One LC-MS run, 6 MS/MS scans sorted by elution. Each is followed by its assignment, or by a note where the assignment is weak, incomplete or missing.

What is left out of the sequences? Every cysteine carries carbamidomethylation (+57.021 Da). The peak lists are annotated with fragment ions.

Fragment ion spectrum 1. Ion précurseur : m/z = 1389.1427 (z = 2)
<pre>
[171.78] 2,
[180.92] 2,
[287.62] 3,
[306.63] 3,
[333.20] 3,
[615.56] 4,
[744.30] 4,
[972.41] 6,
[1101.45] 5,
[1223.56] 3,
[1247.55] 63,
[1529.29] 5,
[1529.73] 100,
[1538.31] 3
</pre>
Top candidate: no reliable match

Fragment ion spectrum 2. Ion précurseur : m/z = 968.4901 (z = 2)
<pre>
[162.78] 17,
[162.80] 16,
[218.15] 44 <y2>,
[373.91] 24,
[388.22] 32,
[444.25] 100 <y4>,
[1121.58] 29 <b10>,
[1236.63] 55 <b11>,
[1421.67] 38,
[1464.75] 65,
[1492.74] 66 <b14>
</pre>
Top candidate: PLRPQVVTDDDGQAPEAK (confidence 60%)

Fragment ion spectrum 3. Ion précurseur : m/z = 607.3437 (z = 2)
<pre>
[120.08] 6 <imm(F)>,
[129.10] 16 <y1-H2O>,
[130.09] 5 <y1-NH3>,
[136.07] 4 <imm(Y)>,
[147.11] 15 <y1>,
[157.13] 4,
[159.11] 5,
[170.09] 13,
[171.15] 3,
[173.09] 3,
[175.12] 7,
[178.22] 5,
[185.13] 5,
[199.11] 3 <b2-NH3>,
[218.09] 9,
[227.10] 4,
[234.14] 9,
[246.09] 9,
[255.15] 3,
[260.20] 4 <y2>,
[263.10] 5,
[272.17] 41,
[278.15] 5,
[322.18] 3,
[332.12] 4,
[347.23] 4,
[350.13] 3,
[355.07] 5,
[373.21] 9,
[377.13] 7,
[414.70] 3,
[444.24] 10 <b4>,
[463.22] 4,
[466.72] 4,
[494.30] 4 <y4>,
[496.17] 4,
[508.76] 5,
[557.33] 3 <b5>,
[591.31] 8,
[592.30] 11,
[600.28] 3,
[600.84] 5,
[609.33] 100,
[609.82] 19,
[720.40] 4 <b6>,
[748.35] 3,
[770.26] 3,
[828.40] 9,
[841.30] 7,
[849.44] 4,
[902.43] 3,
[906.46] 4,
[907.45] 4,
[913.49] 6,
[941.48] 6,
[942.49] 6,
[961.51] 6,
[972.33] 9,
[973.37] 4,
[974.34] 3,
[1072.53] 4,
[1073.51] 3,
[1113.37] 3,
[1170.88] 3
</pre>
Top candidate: KSLDIYSFIK (confidence 80%)

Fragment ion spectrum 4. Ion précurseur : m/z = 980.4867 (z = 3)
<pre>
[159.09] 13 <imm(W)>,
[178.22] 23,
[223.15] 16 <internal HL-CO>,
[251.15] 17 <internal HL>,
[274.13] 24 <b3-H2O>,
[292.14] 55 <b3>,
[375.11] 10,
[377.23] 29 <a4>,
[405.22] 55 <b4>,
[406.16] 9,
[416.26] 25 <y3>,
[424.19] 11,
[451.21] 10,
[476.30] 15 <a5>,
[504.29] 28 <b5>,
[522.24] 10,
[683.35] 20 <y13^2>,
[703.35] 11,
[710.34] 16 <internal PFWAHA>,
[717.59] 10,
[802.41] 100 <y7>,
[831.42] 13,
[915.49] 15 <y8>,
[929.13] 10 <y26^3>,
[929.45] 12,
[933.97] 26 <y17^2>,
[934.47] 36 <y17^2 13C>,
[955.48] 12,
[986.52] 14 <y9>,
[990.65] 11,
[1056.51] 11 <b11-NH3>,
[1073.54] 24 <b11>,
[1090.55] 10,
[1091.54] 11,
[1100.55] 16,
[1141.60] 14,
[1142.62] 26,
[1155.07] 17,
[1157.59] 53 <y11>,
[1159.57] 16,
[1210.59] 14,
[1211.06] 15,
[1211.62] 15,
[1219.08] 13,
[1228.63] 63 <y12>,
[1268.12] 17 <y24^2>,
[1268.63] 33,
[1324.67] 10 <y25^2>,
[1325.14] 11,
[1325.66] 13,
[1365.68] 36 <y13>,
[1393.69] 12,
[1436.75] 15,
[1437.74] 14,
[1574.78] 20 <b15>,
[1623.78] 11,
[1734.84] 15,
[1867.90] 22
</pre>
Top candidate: GPHLVQSD[Dehydrated]GTVPFWAHAGNAIPSSDQIR (confidence 15%) / GPHLVQS[Dehydrated]DGTVPFWAHAGNAIPSSDQIR (confidence 10%) / GPHLVQSDGT[Dehydrated]VPFWAHAGNAIPSSDQIR (confidence 10%)

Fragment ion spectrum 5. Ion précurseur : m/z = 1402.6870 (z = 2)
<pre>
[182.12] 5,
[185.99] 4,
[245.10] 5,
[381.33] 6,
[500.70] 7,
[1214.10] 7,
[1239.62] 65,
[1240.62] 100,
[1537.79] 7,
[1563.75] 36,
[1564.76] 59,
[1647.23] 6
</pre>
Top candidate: no reliable match

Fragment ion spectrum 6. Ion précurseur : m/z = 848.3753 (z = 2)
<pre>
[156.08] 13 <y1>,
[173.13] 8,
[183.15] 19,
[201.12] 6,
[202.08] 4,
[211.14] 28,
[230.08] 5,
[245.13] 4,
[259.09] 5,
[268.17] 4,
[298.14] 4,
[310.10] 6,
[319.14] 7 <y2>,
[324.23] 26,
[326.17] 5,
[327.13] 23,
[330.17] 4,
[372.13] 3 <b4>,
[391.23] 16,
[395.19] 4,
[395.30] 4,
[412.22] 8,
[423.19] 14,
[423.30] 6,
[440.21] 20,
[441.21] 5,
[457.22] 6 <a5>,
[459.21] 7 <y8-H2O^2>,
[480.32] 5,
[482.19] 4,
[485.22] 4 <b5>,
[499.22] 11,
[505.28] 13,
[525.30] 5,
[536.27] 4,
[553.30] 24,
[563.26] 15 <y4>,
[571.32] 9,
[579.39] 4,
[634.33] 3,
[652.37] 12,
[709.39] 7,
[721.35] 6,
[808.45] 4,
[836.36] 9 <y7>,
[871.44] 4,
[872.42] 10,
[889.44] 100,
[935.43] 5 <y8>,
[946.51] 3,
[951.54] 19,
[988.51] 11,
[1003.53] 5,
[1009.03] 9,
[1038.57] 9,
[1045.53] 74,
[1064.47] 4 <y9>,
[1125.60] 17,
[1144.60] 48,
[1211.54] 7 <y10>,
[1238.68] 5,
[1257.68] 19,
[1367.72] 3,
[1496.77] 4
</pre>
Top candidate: CGPGLFEVGSEPFYH (confidence 90%)
Calculated mass: 1694.7399 Da; Explained intensity: 10%; Protein: Retinoid isomerohydrolase (RPE65, Q16518); Location: 45-59

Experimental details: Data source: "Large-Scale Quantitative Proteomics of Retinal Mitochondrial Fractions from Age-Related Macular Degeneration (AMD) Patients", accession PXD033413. Sample species: Homo sapiens. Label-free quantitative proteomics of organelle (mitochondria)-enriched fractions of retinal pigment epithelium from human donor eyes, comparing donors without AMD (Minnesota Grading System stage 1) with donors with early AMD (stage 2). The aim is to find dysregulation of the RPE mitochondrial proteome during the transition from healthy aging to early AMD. Sample details: material: retinal pigment epithelium, organelle-enriched fraction; clinical group: early AMD (Minnesota Grading System stage 2). Proteolysis was carried out with trypsin. Instrument = Orbitrap Fusion Lumos.